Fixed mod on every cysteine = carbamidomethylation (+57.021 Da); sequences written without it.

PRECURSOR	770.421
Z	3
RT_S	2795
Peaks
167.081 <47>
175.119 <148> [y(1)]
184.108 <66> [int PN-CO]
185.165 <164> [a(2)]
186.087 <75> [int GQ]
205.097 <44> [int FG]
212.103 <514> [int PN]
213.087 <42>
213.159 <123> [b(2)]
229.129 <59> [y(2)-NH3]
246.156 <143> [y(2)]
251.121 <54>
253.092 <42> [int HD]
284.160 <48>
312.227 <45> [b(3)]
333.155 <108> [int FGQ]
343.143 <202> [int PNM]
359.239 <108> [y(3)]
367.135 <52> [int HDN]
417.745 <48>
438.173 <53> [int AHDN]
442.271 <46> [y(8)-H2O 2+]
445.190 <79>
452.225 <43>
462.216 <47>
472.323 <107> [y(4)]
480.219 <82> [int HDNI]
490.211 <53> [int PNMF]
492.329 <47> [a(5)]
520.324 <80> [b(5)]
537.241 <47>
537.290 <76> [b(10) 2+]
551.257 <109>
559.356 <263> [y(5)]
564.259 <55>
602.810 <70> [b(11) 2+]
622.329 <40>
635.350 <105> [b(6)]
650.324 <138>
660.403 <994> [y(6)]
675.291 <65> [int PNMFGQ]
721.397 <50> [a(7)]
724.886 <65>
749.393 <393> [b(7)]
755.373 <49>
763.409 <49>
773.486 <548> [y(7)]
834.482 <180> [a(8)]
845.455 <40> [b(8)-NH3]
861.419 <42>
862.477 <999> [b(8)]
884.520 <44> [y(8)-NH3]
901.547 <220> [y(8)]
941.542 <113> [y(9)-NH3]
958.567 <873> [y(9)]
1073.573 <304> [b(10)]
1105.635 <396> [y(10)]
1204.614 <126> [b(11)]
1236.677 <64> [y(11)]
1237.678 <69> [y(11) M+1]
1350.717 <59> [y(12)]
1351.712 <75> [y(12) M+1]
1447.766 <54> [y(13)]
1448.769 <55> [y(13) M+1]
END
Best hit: VIVAHDNIPNMFGQITSLIAR, near certain
Modifications: none; Molecular formula: C103H169N29O29S; Theoretical neutral mass: 2308.2362 Da; Share of listed intensity explained: 90%; Bonds covered: 18 of 20; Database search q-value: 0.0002; Source protein: D-3-phosphoglycerate dehydrogenase (Cthe_3035, A3DJV2); Observed mass: 2308.241 Da; Order not fixed by the main ion series: V1-I2, A4-H5

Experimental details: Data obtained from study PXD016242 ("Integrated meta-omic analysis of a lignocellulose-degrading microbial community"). Experimental condition: organism: SEM1b microbial consortium (Ruminiclostridium thermocellum, Coprothermobacter proteolyticus, Methanothermobacter thermautotrophicus and others); material: cells from culture; medium: spruce cellulose medium; time: 18 h. Digestion was done with trypsin. Fragmentation: HCD; instrument: Q Exactive.